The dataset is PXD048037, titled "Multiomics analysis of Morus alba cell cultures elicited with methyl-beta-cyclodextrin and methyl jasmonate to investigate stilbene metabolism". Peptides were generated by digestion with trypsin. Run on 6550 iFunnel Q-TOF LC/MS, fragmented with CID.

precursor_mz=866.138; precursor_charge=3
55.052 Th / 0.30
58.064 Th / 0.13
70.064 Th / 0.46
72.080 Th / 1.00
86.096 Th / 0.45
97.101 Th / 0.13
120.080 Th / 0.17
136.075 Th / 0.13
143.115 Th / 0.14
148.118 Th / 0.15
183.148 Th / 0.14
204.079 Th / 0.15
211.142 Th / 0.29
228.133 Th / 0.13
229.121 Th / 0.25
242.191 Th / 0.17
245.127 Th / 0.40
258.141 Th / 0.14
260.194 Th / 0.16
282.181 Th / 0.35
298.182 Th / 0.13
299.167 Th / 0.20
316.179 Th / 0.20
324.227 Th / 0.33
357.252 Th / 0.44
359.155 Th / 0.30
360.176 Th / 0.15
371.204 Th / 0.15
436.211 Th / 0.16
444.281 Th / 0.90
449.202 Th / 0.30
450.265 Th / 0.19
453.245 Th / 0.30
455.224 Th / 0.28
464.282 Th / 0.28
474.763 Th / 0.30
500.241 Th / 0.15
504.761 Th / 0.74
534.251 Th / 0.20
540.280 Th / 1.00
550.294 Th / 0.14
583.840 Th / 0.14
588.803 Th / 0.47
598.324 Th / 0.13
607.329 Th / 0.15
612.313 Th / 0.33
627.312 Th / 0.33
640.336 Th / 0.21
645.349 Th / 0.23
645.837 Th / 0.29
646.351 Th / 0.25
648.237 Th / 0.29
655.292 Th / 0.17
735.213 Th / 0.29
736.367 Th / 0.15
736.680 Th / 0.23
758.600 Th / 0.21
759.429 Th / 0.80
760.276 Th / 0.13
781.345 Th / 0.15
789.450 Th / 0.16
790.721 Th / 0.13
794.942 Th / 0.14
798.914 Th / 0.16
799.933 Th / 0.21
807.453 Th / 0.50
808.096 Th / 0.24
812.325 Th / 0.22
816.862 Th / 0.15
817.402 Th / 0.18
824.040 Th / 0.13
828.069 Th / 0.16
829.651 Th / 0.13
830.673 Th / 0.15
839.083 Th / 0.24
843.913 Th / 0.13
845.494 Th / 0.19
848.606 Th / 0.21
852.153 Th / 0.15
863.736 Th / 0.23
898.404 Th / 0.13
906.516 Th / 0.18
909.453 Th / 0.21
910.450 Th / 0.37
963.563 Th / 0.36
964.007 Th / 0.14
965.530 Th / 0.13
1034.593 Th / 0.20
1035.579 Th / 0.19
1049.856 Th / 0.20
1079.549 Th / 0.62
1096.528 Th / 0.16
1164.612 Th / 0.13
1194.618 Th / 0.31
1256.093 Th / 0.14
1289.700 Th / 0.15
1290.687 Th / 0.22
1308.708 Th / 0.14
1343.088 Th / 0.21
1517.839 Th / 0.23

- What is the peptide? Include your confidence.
  IPEGMVPGQVAPLLC[Carbamidomethyl]AGVTVYSPLK (99%)

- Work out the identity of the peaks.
  260.194: y2; 357.252: y3; 444.281: y4; 807.453: y7; 906.516: y8; 963.563: y9; 1034.593: y10; 1194.618: y11; 1517.839: y14; 759.429: y14++; 794.942: y15++; 211.142: b2; 627.312: b6; 909.453: b9; 1079.549: b11; 1289.700: b13; 789.450: y7-H2O; 588.803: y11-H2O++; 1290.687: y12-NH3; 645.349: y12-H2O++; 645.837: y12-NH3++; 183.148: a2; 228.133: int. AGV; 282.181: int. APL; 324.227: int. PLL; 453.245: int. PGQVA; 550.294: int. PGQVAP; 612.313: int. PLLC[Carbamidomethyl]AG; 70.064: immonium P; 72.080: immonium V; 86.096: immonium L/I; 136.075: immonium Y

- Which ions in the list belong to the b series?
  b2, b6, b9, b11 and b13.

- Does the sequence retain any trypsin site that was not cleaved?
  Missed cleavages: none.

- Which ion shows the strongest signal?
  m/z 72.080 corresponds to immonium V, i.e. the immonium ion of valine.

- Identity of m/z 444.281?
  The peak at m/z 444.281 belongs to y4, i.e. the last 4 residues (SPLK), charge 1+.